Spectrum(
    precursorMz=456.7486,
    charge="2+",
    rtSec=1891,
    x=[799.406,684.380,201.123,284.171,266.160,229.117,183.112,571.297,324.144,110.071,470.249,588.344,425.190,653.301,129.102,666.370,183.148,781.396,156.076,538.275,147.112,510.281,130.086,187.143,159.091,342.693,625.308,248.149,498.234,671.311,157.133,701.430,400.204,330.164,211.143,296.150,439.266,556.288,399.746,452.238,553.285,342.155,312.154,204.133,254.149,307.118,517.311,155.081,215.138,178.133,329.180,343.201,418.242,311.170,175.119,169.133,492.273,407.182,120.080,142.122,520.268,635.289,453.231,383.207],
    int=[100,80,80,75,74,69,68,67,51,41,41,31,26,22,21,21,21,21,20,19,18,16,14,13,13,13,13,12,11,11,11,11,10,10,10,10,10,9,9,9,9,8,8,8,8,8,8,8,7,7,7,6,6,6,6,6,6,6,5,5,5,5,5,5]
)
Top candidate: IN[+0.9840]LTWHK - 99%
PTMs: deamidation on N2; Backbone bonds with an ion: 6 of 6; Source protein: Interleukin-1 receptor type 2 (IL1R2, P27930); Protein positions: 65-71; Species: Homo sapiens; Precursor neutral mass: 911.483 Da; Stretches of unproven order: none
Ion assignments: y1+ at 147.112; y2+ at 284.171; y3+ at 470.249; y4+ at 571.297; y5+ at 684.380; y5++ at 342.693; y6+ at 799.406; y6++ at 400.204; b2+ at 229.117; y1-H2O+ at 129.102; y1-NH3+ at 130.086; y2-H2O+ at 266.160; y3-H2O+ at 452.238; y4-H2O+ at 553.285; y5-H2O+ at 666.370; y6-H2O+ at 781.396; a2+ at 201.123; int LT-CO at 187.143; int LT at 215.138; int WH-CO at 296.150; int N[+0.9840]LT-H2O at 312.154; int WH at 324.144; int N[+0.9840]LT at 330.164; int TWH-H2O at 407.182; int TWH at 425.190; int LTWH at 538.275; Imm-H at 110.071; Imm-W at 159.091

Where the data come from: Organism(s): Homo sapiens. The peptides come from proteins digested with trypsin. MS2 fragmentation method: HCD.